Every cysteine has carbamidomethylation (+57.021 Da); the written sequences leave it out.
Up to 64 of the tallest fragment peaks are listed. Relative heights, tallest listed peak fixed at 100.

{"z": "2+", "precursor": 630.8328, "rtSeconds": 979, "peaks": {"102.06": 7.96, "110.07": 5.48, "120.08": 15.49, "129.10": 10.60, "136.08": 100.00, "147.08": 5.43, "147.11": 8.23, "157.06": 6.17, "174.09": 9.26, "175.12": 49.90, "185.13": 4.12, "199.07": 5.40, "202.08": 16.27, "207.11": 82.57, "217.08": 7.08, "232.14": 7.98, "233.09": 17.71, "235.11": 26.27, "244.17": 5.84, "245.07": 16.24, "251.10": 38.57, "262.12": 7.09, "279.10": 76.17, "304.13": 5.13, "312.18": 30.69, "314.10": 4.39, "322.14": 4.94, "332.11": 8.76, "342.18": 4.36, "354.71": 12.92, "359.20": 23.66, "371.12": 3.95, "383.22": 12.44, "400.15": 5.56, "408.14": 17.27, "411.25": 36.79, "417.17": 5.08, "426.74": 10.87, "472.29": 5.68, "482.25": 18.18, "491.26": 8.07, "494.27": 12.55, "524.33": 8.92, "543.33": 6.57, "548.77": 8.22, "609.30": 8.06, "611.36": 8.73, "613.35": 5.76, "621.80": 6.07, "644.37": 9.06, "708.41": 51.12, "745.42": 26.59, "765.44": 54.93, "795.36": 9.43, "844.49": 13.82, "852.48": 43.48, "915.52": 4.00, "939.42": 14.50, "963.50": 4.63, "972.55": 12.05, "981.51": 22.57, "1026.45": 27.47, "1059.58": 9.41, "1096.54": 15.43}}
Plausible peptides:
- NSSGAVTTAIPSR	near certain, 99%
PTMs: none; Calculated mass: 1259.6470 Da; Explained intensity: 18%; Precursor neutral mass: 1259.651 Da; Order not fixed by the main ion series: N1-S2, P11-S12
Fragment annotation:
174.09,a2
175.12,y1
202.08,b2
342.18,y3-NH3
359.20,y3
400.15,b5-NH3
417.17,b5
472.29,y4
543.33,y5
644.37,y6
745.42,y7
844.49,y8
915.52,y9
972.55,y10
1059.58,y11
Probably mixed in: SFSSGGEDGYVR [z=2] - b2 235.11, b3 322.14, y4 494.27, y5 609.30, y7 795.36, y9 939.42, y10 1026.45

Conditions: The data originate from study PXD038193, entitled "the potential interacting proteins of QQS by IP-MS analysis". Biological source: Arabidopsis thaliana. Conditions of this sample: material: anthers; time: flower stage 12-15; genotype: QQS overexpression (35S:QQS-GFP); extract: anti-GFP immunoprecipitation. Peptides were generated by digestion with trypsin. The mass spectrometer used was LTQ, with HCD as the fragmentation method.